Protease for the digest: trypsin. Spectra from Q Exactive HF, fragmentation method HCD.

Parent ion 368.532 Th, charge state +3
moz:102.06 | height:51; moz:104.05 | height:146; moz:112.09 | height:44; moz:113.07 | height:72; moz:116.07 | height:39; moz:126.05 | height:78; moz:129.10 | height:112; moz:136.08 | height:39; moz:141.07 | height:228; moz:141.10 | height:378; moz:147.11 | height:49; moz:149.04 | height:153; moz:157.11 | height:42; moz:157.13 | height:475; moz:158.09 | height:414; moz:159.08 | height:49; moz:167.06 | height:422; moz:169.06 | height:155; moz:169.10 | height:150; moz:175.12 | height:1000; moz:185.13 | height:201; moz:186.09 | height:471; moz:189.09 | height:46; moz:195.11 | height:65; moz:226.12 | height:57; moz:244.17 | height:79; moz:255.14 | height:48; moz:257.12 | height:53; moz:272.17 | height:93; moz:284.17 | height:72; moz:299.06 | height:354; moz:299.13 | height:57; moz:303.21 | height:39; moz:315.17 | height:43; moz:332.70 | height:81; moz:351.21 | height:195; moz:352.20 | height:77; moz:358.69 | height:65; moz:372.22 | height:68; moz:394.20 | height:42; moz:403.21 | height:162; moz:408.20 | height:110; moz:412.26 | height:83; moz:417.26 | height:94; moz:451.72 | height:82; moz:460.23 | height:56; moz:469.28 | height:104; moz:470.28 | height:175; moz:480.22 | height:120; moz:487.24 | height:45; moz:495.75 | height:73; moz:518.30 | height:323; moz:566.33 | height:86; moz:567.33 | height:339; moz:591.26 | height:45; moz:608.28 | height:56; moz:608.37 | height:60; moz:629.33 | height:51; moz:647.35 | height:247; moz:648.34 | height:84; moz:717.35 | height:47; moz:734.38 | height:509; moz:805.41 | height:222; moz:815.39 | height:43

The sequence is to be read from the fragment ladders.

For the precursor at m/z 368.532 in charge state 3+, the neutral mass is 1102.574 Da.

y fragments, read from the C-terminus, starting with one water and one proton (19.018):
y1 175.12: +156.10 = R
y2 303.21: +128.09 = K
y3 417.26: +114.05 = N
y4 518.30: +101.04 = T
y5 647.35: +129.05 = E
y6 734.38: +87.03 = S
y7 805.41: +71.03 = A
From the end of the y ladder to the whole peptide (MH+): 298.17 = residues left unassigned

That gives [298.17 Da]ASETNKR; these steps do not settle the rest.

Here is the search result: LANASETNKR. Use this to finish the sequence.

LAN accounts for the 298.17 gap (calc. 298.164).
Its calculated mass is 1102.573 Da, and the precursor gives 1102.574.

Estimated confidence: 0.99
Fragment ions:
* 102.06 = E immonium
* 112.09 = R-NH3 immonium
* 141.07 = int AS-H2O
* 157.11 = y1-H2O
* 157.13 = a2
* 158.09 = y1-NH3
* 159.08 = int AS
* 175.12 = y1
* 185.13 = b2
* 186.09 = int AN
* 257.12 = int ANA
* 303.21 = y2
* 315.17 = y5-H2O 2+
* 352.20 = b4-H2O
* 358.69 = y6-H2O 2+
* 394.20 = y7-H2O 2+
* 403.21 = y7 2+
* 417.26 = y3
* 451.72 = y8-NH3 2+
* 460.23 = y8 2+
* 487.24 = y9-NH3 2+
* 495.75 = y9 2+
* 518.30 = y4
* 629.33 = y5-H2O
* 647.35 = y5
* 717.35 = y6-NH3
* 734.38 = y6
* 805.41 = y7